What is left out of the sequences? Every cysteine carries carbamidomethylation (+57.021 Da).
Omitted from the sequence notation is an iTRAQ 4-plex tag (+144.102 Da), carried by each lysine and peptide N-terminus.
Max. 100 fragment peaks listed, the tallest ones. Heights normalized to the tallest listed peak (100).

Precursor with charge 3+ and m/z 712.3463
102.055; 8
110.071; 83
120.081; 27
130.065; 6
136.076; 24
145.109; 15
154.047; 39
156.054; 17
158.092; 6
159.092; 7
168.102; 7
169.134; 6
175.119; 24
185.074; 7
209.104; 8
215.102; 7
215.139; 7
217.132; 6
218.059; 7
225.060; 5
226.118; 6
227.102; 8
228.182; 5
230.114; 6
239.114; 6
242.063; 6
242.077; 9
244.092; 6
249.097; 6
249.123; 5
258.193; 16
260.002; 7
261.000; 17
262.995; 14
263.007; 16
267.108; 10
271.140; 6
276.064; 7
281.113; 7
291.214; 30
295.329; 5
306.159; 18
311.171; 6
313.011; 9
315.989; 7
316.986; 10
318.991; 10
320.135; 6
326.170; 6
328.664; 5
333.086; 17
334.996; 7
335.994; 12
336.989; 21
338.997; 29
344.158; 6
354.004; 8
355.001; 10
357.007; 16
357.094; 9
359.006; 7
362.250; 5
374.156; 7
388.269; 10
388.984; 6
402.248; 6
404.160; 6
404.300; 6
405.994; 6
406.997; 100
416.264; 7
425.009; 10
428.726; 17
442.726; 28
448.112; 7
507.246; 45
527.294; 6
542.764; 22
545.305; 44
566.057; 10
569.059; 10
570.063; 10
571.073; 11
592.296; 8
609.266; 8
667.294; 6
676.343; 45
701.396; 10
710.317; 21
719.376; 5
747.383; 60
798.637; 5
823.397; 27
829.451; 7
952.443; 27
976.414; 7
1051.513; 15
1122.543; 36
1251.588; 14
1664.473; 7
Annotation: 175.12 (y1+ +R); 306.16 (y2+ +M); 609.27 (y5+ +SSE); 710.32 (y6+ +T); 823.40 (y7+ +L); 952.44 (y8+ +E); 1051.51 (y9+ +V); 1122.54 (y10+ +A); 1251.59 (y11+ +E); 258.19 (b1+ +I); 416.26 (b3+ +AS); 545.31 (b4+ +E); 676.34 (b5+ +M); 747.38 (b6+ +A); 442.73 (b7++ +H); 507.25 (b8++ +E); 542.76 (b9++ +A); 592.30 (b10++ +V); 158.09 (y1-NH3+); 527.29 (b4-H2O+); 388.27 (a3+); 209.10 (internal AH); 215.14 (internal LT); 239.11 (internal HE-CO); 249.10 (internal HE-H2O); 267.11 (internal HE); 102.06 (immonium E); 110.07 (immonium H); 145.11 (cleaved tag)
What it could be:
- IASEMAHEAVELTSSEMR (prob. 99%)
PTMs: only the fixed ones
Calculated mass: 2134.0156 Da
Precursor mass error: +0.7 ppm
Bond coverage: 14 of 17
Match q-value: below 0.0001
Observed mass: 2134.017 Da
Residues whose order the peaks leave open: A2-S3, S14-E16

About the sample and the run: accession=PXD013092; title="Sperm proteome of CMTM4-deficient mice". Species of origin: Mus musculus. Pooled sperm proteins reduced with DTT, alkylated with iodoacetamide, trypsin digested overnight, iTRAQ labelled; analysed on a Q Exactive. Recorded for this sample: material: sperm; itraq mix: Cmtm4 knockout and wild type. The protein sample was treated with trypsin for digestion. Instrument: Q Exactive.